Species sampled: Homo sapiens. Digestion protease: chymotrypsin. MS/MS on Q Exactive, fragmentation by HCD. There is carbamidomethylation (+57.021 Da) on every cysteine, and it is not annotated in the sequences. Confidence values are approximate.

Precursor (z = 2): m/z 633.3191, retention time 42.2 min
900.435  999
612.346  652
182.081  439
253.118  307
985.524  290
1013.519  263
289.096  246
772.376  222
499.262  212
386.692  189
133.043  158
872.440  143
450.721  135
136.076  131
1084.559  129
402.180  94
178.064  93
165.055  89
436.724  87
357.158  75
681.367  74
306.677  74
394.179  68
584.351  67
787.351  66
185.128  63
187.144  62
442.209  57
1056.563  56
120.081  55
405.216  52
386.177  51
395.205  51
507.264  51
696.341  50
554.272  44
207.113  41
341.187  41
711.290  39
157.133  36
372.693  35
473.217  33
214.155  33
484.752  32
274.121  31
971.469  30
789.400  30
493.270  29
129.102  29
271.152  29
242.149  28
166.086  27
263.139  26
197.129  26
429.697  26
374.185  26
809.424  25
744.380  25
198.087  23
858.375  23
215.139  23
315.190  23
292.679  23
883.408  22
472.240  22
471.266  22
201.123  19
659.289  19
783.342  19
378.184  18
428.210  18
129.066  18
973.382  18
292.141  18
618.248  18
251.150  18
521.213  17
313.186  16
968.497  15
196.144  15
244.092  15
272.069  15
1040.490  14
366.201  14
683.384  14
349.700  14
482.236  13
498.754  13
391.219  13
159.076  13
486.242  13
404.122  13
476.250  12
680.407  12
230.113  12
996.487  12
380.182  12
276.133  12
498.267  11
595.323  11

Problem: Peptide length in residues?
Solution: It contains 10 residues.

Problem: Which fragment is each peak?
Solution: 133.04 (imm C(cam)); 136.08 (imm Y); 157.13 (int IA-CO); 182.08 (y1+); 185.13 (int IA); 214.16 (int QI-CO); 242.15 (int QI); 253.12 (y2+); 271.15 (b2+); 274.12 (int IC); 289.10 (int CQ); 306.68 (b5++); 313.19 (int QIA); 366.20 (y3+); 386.18 (b3+); 386.69 (b6++); 402.18 (int ICQ); 442.21 (b7-NH3++); 450.72 (b7++); 471.27 (a4+); 473.22 (int CQIA); 476.25 (y4-H2O+); 482.24 (b4-NH3+); 498.75 (b8-NH3++); 499.26 (b4+); 507.26 (b8++); 584.35 (a5+); 595.32 (b5-NH3+); 612.35 (b5+); 744.38 (a6+); 772.38 (b6+); 872.44 (a7+); 883.41 (b7-NH3+); 900.44 (b7+); 985.52 (a8+); 996.49 (b8-NH3+); 1013.52 (b8+); 1056.56 (a9+); 1084.56 (b9+)

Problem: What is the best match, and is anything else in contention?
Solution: NRDIICQIAY, 99%